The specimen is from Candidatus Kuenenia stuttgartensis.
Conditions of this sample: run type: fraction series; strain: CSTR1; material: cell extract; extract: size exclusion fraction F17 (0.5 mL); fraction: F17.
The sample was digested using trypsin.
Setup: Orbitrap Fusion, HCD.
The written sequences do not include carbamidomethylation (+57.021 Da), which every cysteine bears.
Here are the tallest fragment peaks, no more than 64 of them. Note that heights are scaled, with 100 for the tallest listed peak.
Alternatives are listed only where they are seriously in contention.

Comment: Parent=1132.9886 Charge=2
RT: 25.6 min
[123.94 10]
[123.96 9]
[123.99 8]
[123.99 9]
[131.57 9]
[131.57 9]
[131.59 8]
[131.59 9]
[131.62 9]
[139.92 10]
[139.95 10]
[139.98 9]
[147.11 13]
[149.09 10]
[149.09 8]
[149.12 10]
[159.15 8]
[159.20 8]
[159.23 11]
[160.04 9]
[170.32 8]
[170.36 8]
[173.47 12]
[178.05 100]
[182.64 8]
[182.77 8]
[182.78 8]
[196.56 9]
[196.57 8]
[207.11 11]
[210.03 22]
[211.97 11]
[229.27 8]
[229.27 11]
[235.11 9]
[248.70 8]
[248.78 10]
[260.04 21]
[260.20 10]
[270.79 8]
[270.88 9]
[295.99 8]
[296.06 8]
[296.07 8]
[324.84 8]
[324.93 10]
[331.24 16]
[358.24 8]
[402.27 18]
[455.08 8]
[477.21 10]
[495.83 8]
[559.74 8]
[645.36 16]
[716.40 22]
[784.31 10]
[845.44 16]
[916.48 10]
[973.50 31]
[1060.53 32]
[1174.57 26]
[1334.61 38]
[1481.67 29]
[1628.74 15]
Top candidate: SFGGQCFFCNSGAEANEAAIK (99%)
PTMs: only the fixed ones | Chemical formula: C96H141N27O33S2 | Monoisotopic mass: 2263.9627 Da | Precursor error: -0.0 ppm | Matched intensity: 39% | Bond coverage: 16 of 20 | Taxon: Kuenenia stuttgartiensis | Neutral mass: 2263.963 Da | Order taken from the database: S1-F2, G3-Q5, N16-E17
Marked peaks:
* 147.11 = y(1)
* 207.11 = a(2)
* 235.11 = b(2)
* 260.20 = y(2)
* 331.24 = y(3)
* 402.27 = y(4)
* 477.21 = b(5)
* 645.36 = y(6)
* 716.40 = y(7)
* 784.31 = b(7)
* 845.44 = y(8)
* 916.48 = y(9)
* 973.50 = y(10)
* 1060.53 = y(11)
* 1174.57 = y(12)
* 1334.61 = y(13)
* 1481.67 = y(14)
* 1628.74 = y(15)